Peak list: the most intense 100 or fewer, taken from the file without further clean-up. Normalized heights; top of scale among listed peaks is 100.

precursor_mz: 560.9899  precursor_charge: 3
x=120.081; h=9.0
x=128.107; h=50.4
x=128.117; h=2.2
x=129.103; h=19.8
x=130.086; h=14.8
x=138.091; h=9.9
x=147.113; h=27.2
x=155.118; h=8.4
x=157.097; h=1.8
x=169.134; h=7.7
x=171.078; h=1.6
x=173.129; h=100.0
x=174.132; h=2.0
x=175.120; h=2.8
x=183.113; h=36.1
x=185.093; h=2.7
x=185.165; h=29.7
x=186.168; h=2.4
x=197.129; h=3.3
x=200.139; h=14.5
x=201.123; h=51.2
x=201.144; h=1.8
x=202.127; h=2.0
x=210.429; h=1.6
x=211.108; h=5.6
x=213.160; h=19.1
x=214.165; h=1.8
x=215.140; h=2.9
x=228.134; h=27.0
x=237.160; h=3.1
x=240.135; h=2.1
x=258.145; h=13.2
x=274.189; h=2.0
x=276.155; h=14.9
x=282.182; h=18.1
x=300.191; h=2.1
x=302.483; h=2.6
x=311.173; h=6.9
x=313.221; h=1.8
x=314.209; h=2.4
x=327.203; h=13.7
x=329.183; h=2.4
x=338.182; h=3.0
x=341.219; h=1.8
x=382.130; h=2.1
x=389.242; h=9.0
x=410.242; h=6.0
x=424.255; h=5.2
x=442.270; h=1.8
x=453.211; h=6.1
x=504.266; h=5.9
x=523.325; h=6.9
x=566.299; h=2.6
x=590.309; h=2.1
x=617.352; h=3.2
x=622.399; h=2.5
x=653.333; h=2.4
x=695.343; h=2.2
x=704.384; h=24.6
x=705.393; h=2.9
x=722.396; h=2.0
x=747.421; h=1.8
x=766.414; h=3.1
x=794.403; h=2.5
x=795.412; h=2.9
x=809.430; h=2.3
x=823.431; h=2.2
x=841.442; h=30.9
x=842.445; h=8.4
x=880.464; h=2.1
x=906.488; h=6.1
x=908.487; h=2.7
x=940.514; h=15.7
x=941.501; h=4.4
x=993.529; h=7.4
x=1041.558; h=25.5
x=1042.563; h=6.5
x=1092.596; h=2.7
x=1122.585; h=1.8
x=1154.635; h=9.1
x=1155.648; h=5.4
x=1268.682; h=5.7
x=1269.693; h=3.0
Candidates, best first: {"VTVLNLTVHSIDIEK": "99%"}
Elemental formula: C75H129N19O24
Calculated mass: 1679.9458 Da
Precursor mass error: +1.2 ppm
Explained intensity: 76%
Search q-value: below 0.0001
Measured neutral mass: 1679.948 Da
Peak assignments: {"129.103": "y1-H2O", "130.086": "y1-NH3", "147.113": "y1", "173.129": "a2", "174.132": "a2 iso1", "183.113": "b2-H2O", "185.165": "int VL-CO", "186.168": "int VL-CO iso1", "197.129": "int LT-H2O", "200.139": "int LN-CO", "201.123": "b2", "201.144": "int LN-CO iso1", "202.127": "b2 iso1", "213.160": "int VL", "214.165": "int VL iso1", "215.140": "int LT", "228.134": "int LN", "258.145": "y2-H2O", "276.155": "y2", "282.182": "b3-H2O", "300.191": "b3", "311.173": "int NLT-H2O", "314.209": "int TVL", "327.203": "int VLN", "329.183": "int NLT", "338.182": "int TVH", "341.219": "int LNL", "389.242": "y3", "453.211": "int HSID", "504.266": "y4", "617.352": "y5", "622.399": "b6-H2O", "704.384": "y6", "705.393": "y6 iso1", "823.431": "y7-H2O", "841.442": "y7", "842.445": "y7 iso1", "940.514": "y8", "1041.558": "y9", "1042.563": "y9 iso1", "1154.635": "y10", "1155.648": "y10 iso1", "1268.682": "y11", "1269.693": "y11 iso1"}

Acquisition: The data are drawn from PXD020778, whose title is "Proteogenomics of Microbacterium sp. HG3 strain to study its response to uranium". Derived from Microbacterium sp. Recorded for this sample: strain: HG3. Proteins were digested with trypsin. Spectra from Q Exactive HF.